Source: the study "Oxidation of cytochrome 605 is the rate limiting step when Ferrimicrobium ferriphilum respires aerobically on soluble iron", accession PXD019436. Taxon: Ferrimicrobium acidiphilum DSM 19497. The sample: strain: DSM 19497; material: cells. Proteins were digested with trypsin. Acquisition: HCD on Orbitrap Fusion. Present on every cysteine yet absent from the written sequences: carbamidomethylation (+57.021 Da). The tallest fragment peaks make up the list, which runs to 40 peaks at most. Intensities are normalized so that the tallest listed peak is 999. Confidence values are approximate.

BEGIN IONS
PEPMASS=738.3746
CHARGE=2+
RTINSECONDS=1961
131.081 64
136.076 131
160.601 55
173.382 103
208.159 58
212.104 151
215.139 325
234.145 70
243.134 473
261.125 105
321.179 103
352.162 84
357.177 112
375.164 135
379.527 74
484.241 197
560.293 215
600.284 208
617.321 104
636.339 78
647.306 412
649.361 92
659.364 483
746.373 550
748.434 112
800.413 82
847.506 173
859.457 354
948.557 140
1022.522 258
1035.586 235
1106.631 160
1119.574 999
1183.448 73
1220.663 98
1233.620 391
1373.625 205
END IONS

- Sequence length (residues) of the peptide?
  The peptide is 12 residues long.

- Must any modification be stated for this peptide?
  Modifications to report: none.

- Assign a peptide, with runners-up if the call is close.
  LENPYIVYYSSK - near certain, 99%

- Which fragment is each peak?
  y9 (1119.574), y6 (746.373), b2 (243.134), y5 (647.306), y10 (1233.620), y7 (859.457), a2 (215.139), y8 (1022.522), y9^2 (560.293), y4 (484.241), int NP (212.104), imm. Y (136.076), b3 (357.177), int PY (261.125), y3 (321.179), int PYIVY (636.339), y2 (234.145)

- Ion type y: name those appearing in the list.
  y2, y3, y4, y5, y6, y7, y8, y9 and y10.